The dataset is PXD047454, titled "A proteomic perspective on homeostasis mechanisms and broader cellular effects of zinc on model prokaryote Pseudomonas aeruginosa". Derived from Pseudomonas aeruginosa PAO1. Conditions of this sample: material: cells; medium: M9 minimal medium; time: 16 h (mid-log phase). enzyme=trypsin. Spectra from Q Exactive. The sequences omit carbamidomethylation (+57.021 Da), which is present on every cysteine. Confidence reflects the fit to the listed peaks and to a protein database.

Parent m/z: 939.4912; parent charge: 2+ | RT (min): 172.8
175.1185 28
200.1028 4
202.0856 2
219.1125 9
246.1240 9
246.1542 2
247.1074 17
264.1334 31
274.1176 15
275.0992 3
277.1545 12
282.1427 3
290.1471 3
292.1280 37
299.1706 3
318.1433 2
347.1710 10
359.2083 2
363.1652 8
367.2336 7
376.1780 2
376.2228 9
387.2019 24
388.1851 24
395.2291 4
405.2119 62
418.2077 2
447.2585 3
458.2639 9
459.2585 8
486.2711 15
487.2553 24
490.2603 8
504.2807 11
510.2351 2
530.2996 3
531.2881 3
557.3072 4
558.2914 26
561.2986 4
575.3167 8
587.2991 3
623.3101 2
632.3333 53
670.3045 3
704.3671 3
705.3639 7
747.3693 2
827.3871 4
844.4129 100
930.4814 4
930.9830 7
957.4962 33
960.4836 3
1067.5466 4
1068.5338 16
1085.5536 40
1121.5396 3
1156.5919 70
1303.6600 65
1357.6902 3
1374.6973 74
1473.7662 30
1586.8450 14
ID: QYLVAFAQLPDAASLDR (very high)
PTMs: none | Molecular formula: C85H132N22O26 | Theoretical neutral mass: 1876.9683 Da | Mass error: -0.2 ppm | Share of listed intensity explained: 89% | Bonds covered: 13 of 16 | Species: Pseudomonas aeruginosa
Fragment annotation:
y8: 844.4129
y13: 1374.6973
y11: 1156.5919
y12: 1303.6600
b3: 405.2119
y6: 632.3333
y10: 1085.5536
b2: 292.1280
y9: 957.4962
a2: 264.1334
y14: 1473.7662
y1: 175.1185
b5-NH3: 558.2914
b4-NH3: 487.2553
b3-NH3: 388.1851
b3-H2O: 387.2019
y10-NH3: 1068.5338
b4-H2O: 486.2711
b2-H2O: 274.1176
y15: 1586.8450
YL internal: 277.1545
b4: 504.2807
FAQ internal: 347.1710
YLV internal: 376.2228
AF internal: 219.1125
b5: 575.3167
y4: 490.2603
p-NH3²⁺: 930.9830
b6-NH3: 705.3639
y10-H2O: 1067.5466
AQ internal: 200.1028
y5: 561.2986
p-H2O²⁺: 930.4814
b5-H2O: 557.3072
y8-NH3: 827.3871
y2: 290.1471
b2-NH3: 275.0992
YLVA internal: 447.2585
AFAQ internal: 418.2077